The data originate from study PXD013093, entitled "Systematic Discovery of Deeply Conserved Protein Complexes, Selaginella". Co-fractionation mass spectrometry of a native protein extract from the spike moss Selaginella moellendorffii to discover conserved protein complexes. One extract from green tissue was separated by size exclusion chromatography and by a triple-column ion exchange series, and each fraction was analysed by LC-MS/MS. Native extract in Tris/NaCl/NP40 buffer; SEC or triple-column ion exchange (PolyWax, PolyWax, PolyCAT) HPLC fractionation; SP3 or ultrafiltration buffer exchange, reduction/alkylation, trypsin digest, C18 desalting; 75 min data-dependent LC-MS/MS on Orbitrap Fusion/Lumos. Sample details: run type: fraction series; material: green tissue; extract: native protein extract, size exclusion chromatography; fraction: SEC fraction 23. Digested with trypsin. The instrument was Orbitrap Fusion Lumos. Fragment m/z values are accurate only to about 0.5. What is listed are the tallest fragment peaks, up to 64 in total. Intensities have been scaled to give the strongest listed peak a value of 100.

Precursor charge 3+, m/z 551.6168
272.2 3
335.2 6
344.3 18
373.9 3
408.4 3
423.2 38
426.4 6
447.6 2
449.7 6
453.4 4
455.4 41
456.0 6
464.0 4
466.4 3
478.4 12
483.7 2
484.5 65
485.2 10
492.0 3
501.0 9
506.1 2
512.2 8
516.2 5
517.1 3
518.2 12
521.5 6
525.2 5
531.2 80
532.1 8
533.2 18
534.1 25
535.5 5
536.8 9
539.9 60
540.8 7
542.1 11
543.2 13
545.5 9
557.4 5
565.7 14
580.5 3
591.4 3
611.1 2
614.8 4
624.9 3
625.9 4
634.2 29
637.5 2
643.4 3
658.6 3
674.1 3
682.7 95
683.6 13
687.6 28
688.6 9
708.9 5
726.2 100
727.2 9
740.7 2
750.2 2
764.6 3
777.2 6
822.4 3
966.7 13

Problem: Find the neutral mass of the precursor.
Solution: 1651.829 Da, obtained as 3 × (m/z − 1.00728).

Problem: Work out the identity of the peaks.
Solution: y(7)(2+) 344.3; y(12)(3+) 423.2; y(13)(3+) 455.4; y(10)(2+) 501.0; y(15)(3+) 518.2; y(11)(2+) 565.7; y(12)(2+) 634.2; y(13)(2+) 682.7; y(7) 687.6; y(7) iso1 688.6; y(14)(2+) 726.2; b(9) 966.7

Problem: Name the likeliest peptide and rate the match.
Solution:
1. TTSPHEGQKPGTSGLR | 99%

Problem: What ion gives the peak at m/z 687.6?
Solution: The ion y(7) gives the peak at m/z 687.6; it corresponds to the last 7 residues (PGTSGLR), charge 1+.

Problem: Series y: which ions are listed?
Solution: y7, y10, y11, y12, y13, y14 and y15.